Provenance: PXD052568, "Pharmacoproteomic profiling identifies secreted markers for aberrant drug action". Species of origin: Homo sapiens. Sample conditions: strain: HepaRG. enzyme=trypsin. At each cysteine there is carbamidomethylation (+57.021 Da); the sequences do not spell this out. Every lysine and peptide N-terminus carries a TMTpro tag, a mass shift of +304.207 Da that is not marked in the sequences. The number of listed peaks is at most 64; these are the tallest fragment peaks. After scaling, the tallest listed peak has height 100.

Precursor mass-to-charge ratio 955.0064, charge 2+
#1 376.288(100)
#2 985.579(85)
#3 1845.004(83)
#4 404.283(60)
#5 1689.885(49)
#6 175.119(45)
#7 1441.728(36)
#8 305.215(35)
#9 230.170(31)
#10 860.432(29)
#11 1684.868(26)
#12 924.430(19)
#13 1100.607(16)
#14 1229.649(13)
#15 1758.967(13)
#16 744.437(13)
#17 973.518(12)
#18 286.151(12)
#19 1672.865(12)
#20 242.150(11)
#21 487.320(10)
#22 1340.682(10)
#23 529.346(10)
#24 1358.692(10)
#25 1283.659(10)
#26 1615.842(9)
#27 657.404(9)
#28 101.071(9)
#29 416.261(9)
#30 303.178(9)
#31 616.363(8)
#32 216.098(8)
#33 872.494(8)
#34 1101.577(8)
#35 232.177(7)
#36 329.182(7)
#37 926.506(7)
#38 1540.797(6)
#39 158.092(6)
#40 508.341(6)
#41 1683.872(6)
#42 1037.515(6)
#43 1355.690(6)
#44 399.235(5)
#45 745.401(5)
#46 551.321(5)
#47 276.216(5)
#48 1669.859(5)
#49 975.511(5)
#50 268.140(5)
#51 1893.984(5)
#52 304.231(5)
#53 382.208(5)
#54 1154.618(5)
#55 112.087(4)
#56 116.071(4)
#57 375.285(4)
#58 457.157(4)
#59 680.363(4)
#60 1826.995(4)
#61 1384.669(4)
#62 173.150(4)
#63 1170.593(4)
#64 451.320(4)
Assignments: 175.119 y1+, 303.178 y2+, 416.261 y3+, 529.346 y4+, 657.404 y5+, 744.437 y6+, 872.494 y7+, 985.579 y8+, 1100.607 y9+, 1229.649 y10+, 1358.692 y11+, 404.283 b1+, 551.321 b2+, 680.363 b3+, 924.430 b5+, 1037.515 b6+, 158.092 y1-NH3+, 286.151 y2-NH3+, 399.235 y3-NH3+, 1340.682 y11-H2O+, 1441.728 y12-CH4SO+, 487.320 b2-CH4SO+, 616.363 b3-CH4SO+, 745.401 b4-CH4SO+, 860.432 b5-CH4SO+, 973.518 b6-CH4SO+, 1101.577 b7-CH4SO+, 376.288 a1+, 216.098 int(QS), 242.150 int(LQ), 329.182 int(LQS), 101.071 imm Q, 112.087 imm R-NH3, 305.215 intact tag
First choice: VM(ox)EEDLQSQLLQR
Assignment confidence: 99%
PTMs: oxidation on M2; Explained intensity: 65%; Bonds covered: 12 of 12; Protein: 8-oxo-dGDP phosphatase NUDT18 (NUDT18, Q6ZVK8); Position in protein: 300-312; Organism: Homo sapiens; Observed mass: 1907.998 Da; Residues whose order the peaks leave open: none